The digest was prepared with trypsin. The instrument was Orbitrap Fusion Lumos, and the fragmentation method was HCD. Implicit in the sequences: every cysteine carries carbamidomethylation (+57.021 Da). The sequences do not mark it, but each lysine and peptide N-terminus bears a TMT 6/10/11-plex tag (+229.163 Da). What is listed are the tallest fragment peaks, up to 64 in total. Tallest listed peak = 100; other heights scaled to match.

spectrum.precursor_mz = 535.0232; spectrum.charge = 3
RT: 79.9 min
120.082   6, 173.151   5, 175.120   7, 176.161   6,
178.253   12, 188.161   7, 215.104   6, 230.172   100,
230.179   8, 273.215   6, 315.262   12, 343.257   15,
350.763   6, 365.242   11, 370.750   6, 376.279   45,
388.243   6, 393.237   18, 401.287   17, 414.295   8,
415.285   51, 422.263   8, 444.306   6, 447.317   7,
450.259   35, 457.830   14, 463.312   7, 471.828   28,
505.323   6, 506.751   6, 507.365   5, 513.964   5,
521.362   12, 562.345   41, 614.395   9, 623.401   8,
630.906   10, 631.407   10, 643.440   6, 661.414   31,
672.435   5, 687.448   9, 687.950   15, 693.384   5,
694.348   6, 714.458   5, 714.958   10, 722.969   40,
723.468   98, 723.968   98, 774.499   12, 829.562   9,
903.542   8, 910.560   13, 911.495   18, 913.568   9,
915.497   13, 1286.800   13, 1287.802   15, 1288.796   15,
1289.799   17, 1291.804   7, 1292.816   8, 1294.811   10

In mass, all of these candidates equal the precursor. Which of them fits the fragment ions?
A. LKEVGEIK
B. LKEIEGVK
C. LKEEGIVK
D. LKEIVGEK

D
Looking at matched b and y ions, we get 9 for A, 11 for B, 9 for C and 14 for D.

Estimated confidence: 0.99
Peak identities:
cleaved tag	230.172
a(1)	315.262
b(1)	343.257
b(2) 2+	350.763
y(1)	376.279
b(3) 2+	415.285
b(4)-NH3 2+	463.312
b(4) 2+	471.828
y(2)	505.323
b(5) 2+	521.362
y(3)	562.345
b(7) 2+	614.395
y(7) 2+	630.906
y(7) 2+ isotope	631.407
y(4)	661.414
y(5)	774.499
b(3)	829.562
y(6)	903.542